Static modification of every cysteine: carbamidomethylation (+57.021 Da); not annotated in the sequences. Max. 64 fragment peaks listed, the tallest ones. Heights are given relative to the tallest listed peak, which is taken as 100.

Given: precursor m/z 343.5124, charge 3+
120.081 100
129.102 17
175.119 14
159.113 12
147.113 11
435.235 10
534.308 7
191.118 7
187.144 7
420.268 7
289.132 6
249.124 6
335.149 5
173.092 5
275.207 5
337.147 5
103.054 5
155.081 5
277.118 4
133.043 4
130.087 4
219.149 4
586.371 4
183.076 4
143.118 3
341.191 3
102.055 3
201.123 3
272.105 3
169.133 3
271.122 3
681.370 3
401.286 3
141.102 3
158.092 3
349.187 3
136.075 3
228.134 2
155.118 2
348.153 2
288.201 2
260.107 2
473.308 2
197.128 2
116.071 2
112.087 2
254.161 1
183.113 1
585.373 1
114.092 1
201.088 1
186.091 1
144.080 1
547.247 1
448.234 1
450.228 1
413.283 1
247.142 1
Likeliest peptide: FEAFVCKK (high)
Mods: only the fixed ones
Bonds covered: 6 of 7
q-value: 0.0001
Species: Neurospora crassa
Observed mass: 1027.515 Da
Residues whose order the peaks leave open: F1-E2
Matched peaks: imm(E) 102.055, imm(F) 120.081, y1-H2O 129.102, y1-NH3 130.087, imm(C(cam)) 133.043, y1 147.113, int EA-CO 173.092, int EA-H2O 183.076, int EA 201.088, int FV-CO 219.149, int FV 247.142, a2 249.124, int VC 260.107, y2 275.207, b2 277.118, int CK 289.132, y5++ 341.191, b3 348.153, y3 435.235, y4 534.308, y5 681.370

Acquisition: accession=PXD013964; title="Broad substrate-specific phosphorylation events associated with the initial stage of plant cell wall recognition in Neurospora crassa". Taxonomy: Neurospora crassa. Sample details: strain: FGSC 2489; genotype: wild type; medium: Vogel's salts, pre-grown on 2% sucrose; treatment: glucomannodextrins; dose: 2 mM; time: 2 minute. The digest was prepared with trypsin. Instrument used: Q Exactive.